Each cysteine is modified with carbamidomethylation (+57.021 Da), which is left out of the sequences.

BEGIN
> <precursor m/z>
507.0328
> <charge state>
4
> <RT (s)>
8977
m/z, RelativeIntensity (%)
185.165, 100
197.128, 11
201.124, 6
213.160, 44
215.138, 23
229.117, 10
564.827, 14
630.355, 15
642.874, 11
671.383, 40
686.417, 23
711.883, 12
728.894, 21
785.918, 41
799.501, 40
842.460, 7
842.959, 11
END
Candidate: IVELNDGGVGRDAAELLRK
Confidence in the match: 90%
Chemical formula: C86H149N27O29
Monoisotopic mass: 2024.1015 Da
Error: +0.3 ppm
Bonds covered: 7 of 18
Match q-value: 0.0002
Source protein: Alkyl hydroperoxide reductase C (ahpC, Q88K52)
Location: 133-151
Species: Pseudomonas putida
Observed mass: 2024.102 Da
Annotation:
* 185.165 = a2
* 213.160 = b2
* 785.918 = y15 2+
* 671.383 = y13 2+
* 728.894 = y14 2+
* 564.827 = y10 2+
* 842.959 = y16 2+ isotope
* 642.874 = y12 2+
* 229.117 = VE internal
* 842.460 = y16 2+
* 201.124 = VE-CO internal

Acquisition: Biological source: Pseudomonas putida KT2440. Conditions of this sample: strain: PaW85 (KT2440 isogenic); material: whole cells; genotype: wild type; medium: M9 glucose + casamino acids; time: mid-log phase. Digestion: trypsin. Instrument of acquisition: LTQ Orbitrap XL.